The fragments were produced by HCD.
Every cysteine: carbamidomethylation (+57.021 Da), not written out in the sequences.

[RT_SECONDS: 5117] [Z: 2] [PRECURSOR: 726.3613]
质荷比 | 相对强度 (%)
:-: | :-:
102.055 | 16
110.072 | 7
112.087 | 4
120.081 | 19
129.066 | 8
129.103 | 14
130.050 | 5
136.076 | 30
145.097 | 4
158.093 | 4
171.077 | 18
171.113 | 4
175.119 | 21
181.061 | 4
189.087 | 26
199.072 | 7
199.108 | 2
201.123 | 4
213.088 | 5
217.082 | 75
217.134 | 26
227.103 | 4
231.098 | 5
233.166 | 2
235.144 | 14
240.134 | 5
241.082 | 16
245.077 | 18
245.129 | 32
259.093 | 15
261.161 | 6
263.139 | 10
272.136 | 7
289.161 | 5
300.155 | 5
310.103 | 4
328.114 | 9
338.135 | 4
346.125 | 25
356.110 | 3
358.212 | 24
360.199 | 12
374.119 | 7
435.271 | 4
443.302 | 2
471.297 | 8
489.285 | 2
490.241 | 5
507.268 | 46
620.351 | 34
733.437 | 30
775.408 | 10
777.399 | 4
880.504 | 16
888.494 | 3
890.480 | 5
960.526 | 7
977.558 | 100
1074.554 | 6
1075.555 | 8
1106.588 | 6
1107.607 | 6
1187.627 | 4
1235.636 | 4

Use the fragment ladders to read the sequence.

Precursor m/z 726.3613 at 2+ works out to 1450.708 Da neutral mass.

y series | from C-terminus | start H2O + H+ (19.018):
y1 175.119: +156.101 = R
y2 289.161: +114.042 = N
y3 360.199: +71.038 = A
y4 507.268: +147.069 = F
y5 620.351: +113.083 = L/I
y6 733.437: +113.086 = L/I
y7 880.504: +147.067 = F
y8 977.558: +97.054 = P
y10 1235.636: +258.078 = perhaps E + E
Step from the final y ion to the whole peptide (MH+): 216.08 = tentatively D + T, or E + S, order unknown

b ladder, read from the N-terminal end, beginning with a proton (1.007):
b2 217.082: +216.075 = tentatively D + T, or E + S, order unknown
b3 346.125: +129.043 = E

The complement of y 977.558 lies 129.04 from b 346.125: E

Reading, N- to C-terminus: [216.075 Da]EEPFLLFANR (unresolved stretches are given as masses). L = Leu or Ile.

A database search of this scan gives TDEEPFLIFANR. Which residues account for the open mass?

Gap 216.075 -> TD (216.075)
Peptide mass: 1450.709 Da (calculated).

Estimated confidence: 0.99
Annotation: 175.12 y1 +R, 289.16 y2 +N, 360.20 y3 +A, 507.27 y4 +F, 620.35 y5 +I, 733.44 y6 +L, 880.50 y7 +F, 977.56 y8 +P, 489.29 y8^2, 1235.64 y10 +EE, 217.08 b2 +TD, 346.13 b3 +E, 158.09 y1-NH3, 272.14 y2-NH3, 490.24 y4-NH3, 960.53 y8-NH3, 199.07 b2-H2O, 328.11 b3-H2O, 189.09 a2, 199.11 internal EP-CO, 217.13 internal PF-CO, 227.10 internal EP, 231.10 internal EE-CO, 233.17 internal FL-CO, 241.08 internal EE-H2O, 245.08 internal DE, 245.13 internal PF, 259.09 internal EE, 261.16 internal FL, 356.11 internal DEE-H2O, 358.21 internal PFL, 374.12 internal DEE, 471.30 internal PFLI, 102.06 E immonium, 112.09 R-NH3 immonium, 120.08 F immonium